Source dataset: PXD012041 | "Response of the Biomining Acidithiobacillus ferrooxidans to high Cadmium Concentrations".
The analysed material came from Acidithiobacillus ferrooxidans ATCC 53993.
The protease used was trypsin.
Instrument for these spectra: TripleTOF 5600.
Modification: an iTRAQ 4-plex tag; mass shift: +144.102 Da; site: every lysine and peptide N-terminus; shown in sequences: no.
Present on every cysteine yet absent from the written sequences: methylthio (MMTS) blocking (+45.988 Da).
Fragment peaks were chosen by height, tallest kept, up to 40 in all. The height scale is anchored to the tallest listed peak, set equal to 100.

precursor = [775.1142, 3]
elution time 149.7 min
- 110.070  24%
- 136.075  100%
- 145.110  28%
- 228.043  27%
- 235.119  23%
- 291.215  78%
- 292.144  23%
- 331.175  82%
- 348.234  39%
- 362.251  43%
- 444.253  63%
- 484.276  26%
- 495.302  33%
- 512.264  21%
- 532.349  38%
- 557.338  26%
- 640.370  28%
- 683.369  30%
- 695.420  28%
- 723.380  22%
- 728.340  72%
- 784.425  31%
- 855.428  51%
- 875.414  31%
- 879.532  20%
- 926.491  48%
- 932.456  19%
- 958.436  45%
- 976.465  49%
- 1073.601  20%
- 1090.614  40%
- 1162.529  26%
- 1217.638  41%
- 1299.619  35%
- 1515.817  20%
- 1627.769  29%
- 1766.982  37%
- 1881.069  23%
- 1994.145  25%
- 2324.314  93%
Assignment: ADLITVARPYAEALYGLAK [near certain, 99%]
Modifications: only the fixed ones | Theoretical neutral mass: 2322.3191 Da | Matched intensity: 40% | Protein match: ATP synthase subunit delta (atpH, B5ER45) | Neutral mass: 2322.321 Da | Order not shown by the fragments: A1-D2, T5-E12, G16-L17
Marked peaks:
mz,ion
291.215,y1 +K
362.251,y2 +A
532.349,y4 +GL
695.420,y5 +Y
879.532,y7 +AL
1766.982,y15
331.175,b2 +AD
444.253,b3 +L
557.338,b4 +I
1515.817,b13
640.370,b5-H2O
484.276,b8-NH3(2+)
136.075,immonium Y
145.110,whole tag